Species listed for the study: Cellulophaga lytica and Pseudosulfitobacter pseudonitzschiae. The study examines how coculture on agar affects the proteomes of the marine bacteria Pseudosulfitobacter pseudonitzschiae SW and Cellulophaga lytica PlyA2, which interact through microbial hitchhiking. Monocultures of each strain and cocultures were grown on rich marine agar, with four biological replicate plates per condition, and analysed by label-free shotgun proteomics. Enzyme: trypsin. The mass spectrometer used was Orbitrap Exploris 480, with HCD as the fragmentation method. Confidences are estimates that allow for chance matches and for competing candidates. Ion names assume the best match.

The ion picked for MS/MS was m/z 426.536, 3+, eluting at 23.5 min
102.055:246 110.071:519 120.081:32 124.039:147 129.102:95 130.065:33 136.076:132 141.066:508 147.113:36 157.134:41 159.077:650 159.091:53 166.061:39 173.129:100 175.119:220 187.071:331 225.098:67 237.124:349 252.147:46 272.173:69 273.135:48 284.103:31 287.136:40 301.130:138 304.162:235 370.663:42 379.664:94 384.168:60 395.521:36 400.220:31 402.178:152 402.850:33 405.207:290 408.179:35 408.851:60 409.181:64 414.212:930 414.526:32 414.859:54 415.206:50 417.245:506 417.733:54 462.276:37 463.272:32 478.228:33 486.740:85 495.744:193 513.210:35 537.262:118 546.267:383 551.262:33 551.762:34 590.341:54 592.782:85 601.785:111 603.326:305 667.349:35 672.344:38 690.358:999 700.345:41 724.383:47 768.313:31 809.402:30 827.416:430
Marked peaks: Imm-E 102.06, Imm-H 110.07, Imm-Y 136.08, a2 159.08, Imm-W 159.09, y1 175.12, b2 187.07, internal HS 225.10, internal YH-28 273.14, y2-17 287.14, internal YH 301.13, y2 304.16, internal TYH-18 384.17, y3-17 400.22, internal TYH 402.18, y6-18^2 405.21, y6^2 414.21, y3 417.25, y7-18^2 486.74, y7^2 495.74, y8-18^2 537.26, y8^2 546.27, y9-18^2 601.79, y4 603.33, y5-18 672.34, y5 690.36, y6-18 809.40, y6 827.42
Peptide: GETYHSWLER (99%)
Modified residues: none
Theoretical neutral mass: 1276.5836 Da
Intensity explained: 74%
Cleavages seen: 8 of 9
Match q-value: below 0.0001
Neutral mass: 1276.586 Da
Order not fixed by the main ion series: G1-E2